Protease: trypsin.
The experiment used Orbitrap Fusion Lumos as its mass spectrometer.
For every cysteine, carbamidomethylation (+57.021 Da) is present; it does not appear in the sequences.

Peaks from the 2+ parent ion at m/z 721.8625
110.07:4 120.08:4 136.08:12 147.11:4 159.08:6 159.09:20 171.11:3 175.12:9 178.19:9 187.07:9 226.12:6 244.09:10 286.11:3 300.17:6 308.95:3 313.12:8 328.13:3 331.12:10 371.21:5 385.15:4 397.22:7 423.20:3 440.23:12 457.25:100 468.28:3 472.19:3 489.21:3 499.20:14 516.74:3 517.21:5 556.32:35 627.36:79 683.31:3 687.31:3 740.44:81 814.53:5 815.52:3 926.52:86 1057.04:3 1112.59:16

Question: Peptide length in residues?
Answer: Number of residues: 14.

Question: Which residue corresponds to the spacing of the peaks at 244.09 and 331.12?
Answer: Subtraction gives 87.03, which matches the residue mass of serine (S) (87.03).

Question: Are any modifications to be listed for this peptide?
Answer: No, there is none to report.

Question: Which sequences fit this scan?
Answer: DAGSWWLAVPGAGR
ID confidence: confident, 99%

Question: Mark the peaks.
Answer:
| m/z | ion |
|---|---|
| 159.08 | a2 |
| 159.09 | immonium W |
| 171.11 | internal-AV |
| 175.12 | y1 |
| 187.07 | b2 |
| 226.12 | internal-PGA |
| 244.09 | b3 |
| 300.17 | internal-WL |
| 313.12 | b4-H2O |
| 331.12 | b4 |
| 371.21 | internal-WLA |
| 440.23 | y5-NH3 |
| 457.25 | y5 |
| 489.21 | a5 |
| 499.20 | b5-H2O |
| 517.21 | b5 |
| 556.32 | y6 |
| 627.36 | y7 |
| 740.44 | y8 |
| 926.52 | y9 |
| 1112.59 | y10 |